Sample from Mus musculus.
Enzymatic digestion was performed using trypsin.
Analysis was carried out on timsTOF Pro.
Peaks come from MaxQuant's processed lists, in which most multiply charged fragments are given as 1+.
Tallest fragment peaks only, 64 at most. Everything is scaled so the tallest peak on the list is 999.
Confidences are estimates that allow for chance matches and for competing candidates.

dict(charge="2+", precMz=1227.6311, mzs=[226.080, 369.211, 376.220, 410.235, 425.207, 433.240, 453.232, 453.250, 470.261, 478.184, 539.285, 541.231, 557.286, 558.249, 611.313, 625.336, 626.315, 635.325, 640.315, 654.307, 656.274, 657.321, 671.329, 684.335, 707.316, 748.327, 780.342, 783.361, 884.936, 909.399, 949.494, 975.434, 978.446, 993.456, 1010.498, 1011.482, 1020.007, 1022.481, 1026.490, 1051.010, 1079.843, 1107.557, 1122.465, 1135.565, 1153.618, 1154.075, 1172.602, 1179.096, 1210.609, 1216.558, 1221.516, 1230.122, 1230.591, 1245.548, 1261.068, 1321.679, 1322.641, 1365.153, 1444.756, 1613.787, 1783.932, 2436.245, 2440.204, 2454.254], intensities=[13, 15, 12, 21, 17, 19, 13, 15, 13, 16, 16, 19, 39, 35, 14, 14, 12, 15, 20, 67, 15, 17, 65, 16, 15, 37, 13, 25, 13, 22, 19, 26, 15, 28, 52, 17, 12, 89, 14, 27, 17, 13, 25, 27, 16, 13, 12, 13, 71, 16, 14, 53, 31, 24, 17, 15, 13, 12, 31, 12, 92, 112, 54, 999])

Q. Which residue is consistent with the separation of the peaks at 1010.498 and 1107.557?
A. The peaks are 97.059 apart, matching proline (P) with residue mass 97.053.

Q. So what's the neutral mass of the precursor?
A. 2453.248 Da; that is (m/z − 1.00728) times 2.

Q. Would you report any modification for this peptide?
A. Nope.

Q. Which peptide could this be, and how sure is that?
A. QLIDSNPNQPLVILEMESGASAK (confidence 0.99)

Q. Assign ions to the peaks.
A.
* 376.22 = y4
* 433.24 = y5
* 453.23 = b4-NH3
* 470.26 = b4
* 539.29 = b5-H2O
* 557.29 = b5
* 654.31 = b6-NH3
* 671.33 = b6
* 780.34 = y8
* 909.40 = y9
* 949.49 = y18²⁺
* 993.46 = b9-NH3
* 1010.50 = b9
* 1022.48 = y10
* 1107.56 = b10
* 1135.57 = y11
* 1444.76 = y14
* 1783.93 = y17
* 2454.25 = precursor

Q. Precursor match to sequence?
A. m/z (calc) = 1227.6309; error = +0.2 ppm.

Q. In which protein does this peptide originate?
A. Alanine--tRNA ligase, cytoplasmic (Aars1, Q8BGQ7), residues 847 to 869.

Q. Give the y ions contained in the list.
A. y4, y5, y8, y9, y10, y11, y14, y17 and y18.